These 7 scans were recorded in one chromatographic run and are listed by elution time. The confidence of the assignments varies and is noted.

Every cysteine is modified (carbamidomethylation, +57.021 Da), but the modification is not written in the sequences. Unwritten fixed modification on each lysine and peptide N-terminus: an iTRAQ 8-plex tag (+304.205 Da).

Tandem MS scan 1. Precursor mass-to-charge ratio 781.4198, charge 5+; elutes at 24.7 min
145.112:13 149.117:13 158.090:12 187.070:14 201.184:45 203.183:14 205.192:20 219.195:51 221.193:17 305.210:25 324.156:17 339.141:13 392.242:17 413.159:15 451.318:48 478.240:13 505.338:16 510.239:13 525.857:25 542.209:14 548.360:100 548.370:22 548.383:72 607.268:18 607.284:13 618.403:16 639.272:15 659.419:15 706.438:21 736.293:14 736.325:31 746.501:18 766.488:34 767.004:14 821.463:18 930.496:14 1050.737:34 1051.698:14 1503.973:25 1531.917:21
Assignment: SILKPSTPVPPPEGEEVGEGSEEQDGTPK
Estimated confidence: 0.90
Precursor error: +1.6 ppm; Order taken from the database: P5-V9, P10-Q24, G26-T27
Peak annotations:
| m/z | ion |
|---|---|
| 451.318 | y1 +K |
| 548.370 | y2 +P |
| 706.438 | y4 +GT |
| 821.463 | y5 +D |
| 392.242 | b1 +S |
| 505.338 | b2 +I |
| 618.403 | b3 +L |
| 525.857 | b4(2+) +K |
| 766.488 | b9(2+) |
| 659.419 | b7-H2O(2+) |
| 324.156 | int. PPE |
| 542.209 | int. PEGEE |
| 607.268 | int. PPPEGE |
| 305.210 | whole tag |

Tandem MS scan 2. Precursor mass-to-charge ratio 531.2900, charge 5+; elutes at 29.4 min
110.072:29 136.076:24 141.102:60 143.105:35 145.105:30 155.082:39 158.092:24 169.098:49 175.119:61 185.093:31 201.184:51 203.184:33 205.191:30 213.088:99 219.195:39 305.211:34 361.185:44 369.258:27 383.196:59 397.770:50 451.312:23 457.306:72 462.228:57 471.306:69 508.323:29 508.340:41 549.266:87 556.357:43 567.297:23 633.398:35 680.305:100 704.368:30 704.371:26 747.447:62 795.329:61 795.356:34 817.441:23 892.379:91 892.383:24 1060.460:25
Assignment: KGFIGPGIDVPAPDMSTGER
Estimated confidence: 0.99
Precursor error: -2.5 ppm; Order taken from the database: I4-G5, P6-G7, I8-D9, P11-A12, G18-E19
Peak annotations:
| m/z | ion |
|---|---|
| 175.119 | y1 +R |
| 361.185 | y3 +GE |
| 462.228 | y4 +T |
| 549.266 | y5 +S |
| 680.305 | y6 +M |
| 795.329 | y7 +D |
| 892.383 | y8 +P |
| 1060.460 | y10 +PA |
| 369.258 | b1(2+) +K |
| 397.770 | b2(2+) +G |
| 471.306 | b3(2+) +F |
| 556.357 | b5(2+) +IG |
| 633.398 | b7(2+) +PG |
| 747.447 | b9(2+) +ID |
| 158.092 | y1-NH3 |
| 141.102 | int. PA-CO |
| 155.082 | int. GP |
| 169.098 | int. PA |
| 185.093 | int. PD-CO |
| 213.088 | int. PD |
| 305.211 | whole tag |

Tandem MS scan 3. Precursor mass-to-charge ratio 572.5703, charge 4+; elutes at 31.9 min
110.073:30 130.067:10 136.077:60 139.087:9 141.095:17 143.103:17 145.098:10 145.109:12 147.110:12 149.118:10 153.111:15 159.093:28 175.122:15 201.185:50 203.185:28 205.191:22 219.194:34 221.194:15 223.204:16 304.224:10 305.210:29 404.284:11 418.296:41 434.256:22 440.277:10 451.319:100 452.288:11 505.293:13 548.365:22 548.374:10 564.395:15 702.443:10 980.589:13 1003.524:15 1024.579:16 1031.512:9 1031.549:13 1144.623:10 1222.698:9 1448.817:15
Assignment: VIGAGEFGEVCSGRLK
Estimated confidence: 0.75
Peak annotations:
| m/z | ion |
|---|---|
| 451.319 | y1 +K |
| 564.395 | y2 +L |
| 1024.579 | y6 |
| 404.284 | b1 +V |
| 702.443 | b5 |
| 305.210 | whole tag |

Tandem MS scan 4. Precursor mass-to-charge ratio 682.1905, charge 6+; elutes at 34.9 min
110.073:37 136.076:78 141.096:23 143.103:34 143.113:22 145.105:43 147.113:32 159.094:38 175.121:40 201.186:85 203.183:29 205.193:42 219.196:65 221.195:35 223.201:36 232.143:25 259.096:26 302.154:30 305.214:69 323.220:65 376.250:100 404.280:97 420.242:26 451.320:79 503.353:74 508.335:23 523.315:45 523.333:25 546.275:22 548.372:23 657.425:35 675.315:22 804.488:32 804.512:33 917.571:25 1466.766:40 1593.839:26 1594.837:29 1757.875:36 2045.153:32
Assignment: VVPGFIVQGGDPTGTGTGGESIYGAPFKDEFHSR
Estimated confidence: 0.90
Precursor error: +2.3 ppm; Order taken from the database: P3-G4, V7-I22, G24-A25, P26-D29, F31-S33
Peak annotations:
| m/z | ion |
|---|---|
| 175.121 | y1 +R |
| 546.275 | y4 +FHS |
| 675.315 | y5 +E |
| 1466.766 | y9 |
| 1594.837 | y11 +GA |
| 1757.875 | y12 +Y |
| 404.280 | b1 +V |
| 503.353 | b2 +V |
| 657.425 | b4 +PG |
| 804.488 | b5 +F |
| 917.571 | b6 +I |
| 110.073 | imm H |
| 136.076 | imm Y |
| 305.214 | whole tag |

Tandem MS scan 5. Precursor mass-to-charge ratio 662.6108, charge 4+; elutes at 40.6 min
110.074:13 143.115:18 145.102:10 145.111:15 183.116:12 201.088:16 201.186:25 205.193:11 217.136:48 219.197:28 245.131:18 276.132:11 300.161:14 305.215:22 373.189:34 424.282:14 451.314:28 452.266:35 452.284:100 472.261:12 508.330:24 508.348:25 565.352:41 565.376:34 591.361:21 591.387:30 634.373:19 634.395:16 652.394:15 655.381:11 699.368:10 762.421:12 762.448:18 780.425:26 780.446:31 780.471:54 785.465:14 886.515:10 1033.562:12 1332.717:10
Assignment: FLSQPFQVAEVFTGHM(ox)GK
Estimated confidence: 0.90
Precursor error: +1.9 ppm; Order taken from the database: P5-H15
Peak annotations:
| m/z | ion |
|---|---|
| 451.314 | y1 +K |
| 508.348 | y2 +G |
| 655.381 | y3 +M(ox) |
| 452.284 | b1 +F |
| 565.376 | b2 +L |
| 652.394 | b3 +S |
| 780.446 | b4 +Q |
| 785.465 | y5-CH4SO |
| 886.515 | y6-CH4SO |
| 634.395 | b3-H2O |
| 762.448 | b4-H2O |
| 424.282 | a1 |
| 373.189 | int. QPF |
| 472.261 | int. PFQV |
| 110.074 | imm H |
| 305.215 | whole tag |

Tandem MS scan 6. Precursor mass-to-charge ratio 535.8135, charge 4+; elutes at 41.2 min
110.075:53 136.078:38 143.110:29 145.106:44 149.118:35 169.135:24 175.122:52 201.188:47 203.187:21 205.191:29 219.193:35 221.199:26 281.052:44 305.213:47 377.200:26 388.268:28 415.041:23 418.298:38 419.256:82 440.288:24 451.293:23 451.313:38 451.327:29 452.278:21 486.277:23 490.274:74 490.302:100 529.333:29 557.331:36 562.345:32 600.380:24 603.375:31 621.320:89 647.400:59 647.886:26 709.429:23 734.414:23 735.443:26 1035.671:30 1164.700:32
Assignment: NALKEEILMLMAR
Estimated confidence: 0.99
Precursor error: -5.6 ppm; Order taken from the database: E6-I7, M11-A12
Peak annotations:
| m/z | ion |
|---|---|
| 175.122 | y1 +R |
| 377.200 | y3 +MA |
| 490.274 | y4 +L |
| 621.320 | y5 +M |
| 734.414 | y6 +L |
| 419.256 | b1 +N |
| 490.302 | b2 +A |
| 603.375 | b3 +L |
| 1035.671 | b4 +K |
| 1164.700 | b5 +E |
| 305.213 | whole tag |

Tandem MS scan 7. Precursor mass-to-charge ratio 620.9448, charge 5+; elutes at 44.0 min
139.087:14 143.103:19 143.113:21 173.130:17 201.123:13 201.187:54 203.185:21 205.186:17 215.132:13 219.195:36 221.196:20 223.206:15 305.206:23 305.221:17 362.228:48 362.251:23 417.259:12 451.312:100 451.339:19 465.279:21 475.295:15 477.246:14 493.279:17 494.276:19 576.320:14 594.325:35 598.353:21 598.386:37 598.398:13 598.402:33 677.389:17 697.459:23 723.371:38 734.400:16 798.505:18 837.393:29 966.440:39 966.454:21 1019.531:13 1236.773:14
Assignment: GMTENEVEDKLTSFITVFK
Estimated confidence: 0.99
Precursor error: -1.7 ppm; Order taken from the database: V7-I15
Peak annotations:
| m/z | ion |
|---|---|
| 451.312 | y1 +K |
| 598.386 | y2 +F |
| 697.459 | y3 +V |
| 798.505 | y4 +T |
| 362.228 | b1 +G |
| 493.279 | b2 +M |
| 594.325 | b3 +T |
| 723.371 | b4 +E |
| 837.393 | b5 +N |
| 966.454 | b6 +E |
| 576.320 | b3-H2O |
| 465.279 | a2 |
| 173.130 | int. TV-CO |
| 201.123 | int. TV |

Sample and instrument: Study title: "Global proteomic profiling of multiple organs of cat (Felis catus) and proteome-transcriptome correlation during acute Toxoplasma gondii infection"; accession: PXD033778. Source species: Felis catus. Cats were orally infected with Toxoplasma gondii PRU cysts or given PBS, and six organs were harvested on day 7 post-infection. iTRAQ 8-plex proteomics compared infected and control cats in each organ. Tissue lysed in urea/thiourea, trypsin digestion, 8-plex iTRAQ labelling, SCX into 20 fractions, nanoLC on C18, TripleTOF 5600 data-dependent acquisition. Conditions of this sample: time: 7 days post-infection. Digestion enzyme: trypsin. The instrument in this experiment was TripleTOF 5600.